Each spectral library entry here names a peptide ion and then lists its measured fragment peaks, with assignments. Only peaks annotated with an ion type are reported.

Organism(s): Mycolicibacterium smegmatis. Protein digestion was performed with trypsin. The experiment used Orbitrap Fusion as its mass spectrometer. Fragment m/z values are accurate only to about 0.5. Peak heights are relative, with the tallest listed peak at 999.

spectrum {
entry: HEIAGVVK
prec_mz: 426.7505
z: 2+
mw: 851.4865
#Mass,Relative intensity,ion
129.2,777,y1-18
130.2,883,y1-17
147.1,999,y1
228.2,202,y2-18
237.2,78,y5(2+)
239.2,458,a2
246.3,502,y2
249.1,264,b2-18
267.2,999,b2
362.2,359,b3-18
380.2,314,b3
402.3,110,y4
451.2,150,b4
473.3,147,y5
480.3,102,a5
508.3,809,b5
509.3,142,b5+i
586.4,161,y6
587.4,46,y6+i
589.3,97,b6-18
607.4,597,b6
608.4,129,b6+i
697.5,29,y7-18
706.4,39,b7
715.5,156,y7
716.5,41,y7+i
}
Estimated probability: 0.99

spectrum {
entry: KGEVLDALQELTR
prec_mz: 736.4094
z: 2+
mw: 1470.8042
#Mass,Relative intensity,ion
169.1,339,b2-17
175.1,299,y1
186.2,163,b2
276.2,120,y2
297.2,187,b3-18
298.1,224,b3-17
315.2,247,b3
386.3,286,a4
389.3,121,y3
397.2,144,b4-17
414.2,198,b4
499.3,117,a5
527.4,245,b5
642.4,242,b6
643.4,105,b6+i
646.4,237,y5
759.5,201,y6
830.5,669,y7
831.4,119,y7+i
945.5,687,y8
946.5,241,y8+i
1058.7,999,y9
1059.7,287,y9+i
1157.7,301,y10
1158.6,162,y10+i
1286.8,183,y11
1343.8,562,y12
1344.7,165,y12+i
}
Estimated probability: 0.99